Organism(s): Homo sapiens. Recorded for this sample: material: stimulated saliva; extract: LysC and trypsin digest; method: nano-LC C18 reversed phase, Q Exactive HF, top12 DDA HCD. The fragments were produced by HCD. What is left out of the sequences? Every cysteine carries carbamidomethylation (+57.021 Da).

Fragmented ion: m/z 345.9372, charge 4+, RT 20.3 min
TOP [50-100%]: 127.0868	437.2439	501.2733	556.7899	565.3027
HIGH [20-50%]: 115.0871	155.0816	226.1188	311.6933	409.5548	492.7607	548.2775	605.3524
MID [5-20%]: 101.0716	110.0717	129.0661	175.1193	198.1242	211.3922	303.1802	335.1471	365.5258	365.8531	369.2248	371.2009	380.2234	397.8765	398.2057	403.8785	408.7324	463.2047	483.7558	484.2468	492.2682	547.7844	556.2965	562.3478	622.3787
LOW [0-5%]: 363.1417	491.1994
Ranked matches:
  GPPQQGGHPRPPR [near certain, 99%]
Error: +1.9 ppm
Intensity explained: 76%
Bonds covered: 9 of 12
Protein: Salivary acidic proline-rich phosphoprotein 1/2 (PRH1, P02810)
Position in protein: 110-122
Protein's organism: Homo sapiens
Measured neutral mass: 1379.720 Da
Order not shown by the fragments: G1-P2, P9-R10
Matched peaks:
175.12 → y1
369.22 → y3
622.38 → y5
311.69 → y5^2+
380.22 → y6^2+
408.73 → y7^2+
437.24 → y8^2+
501.27 → y9^2+
565.30 → y10^2+
409.55 → y11^3+
155.08 → b2
605.35 → y5-NH3
303.18 → y5-NH3^2+
492.76 → y9-NH3^2+
556.79 → y10-NH3^2+
127.09 → a2
198.12 → PQ-CO internal
226.12 → PQ internal
101.07 → immonium Q
110.07 → immonium H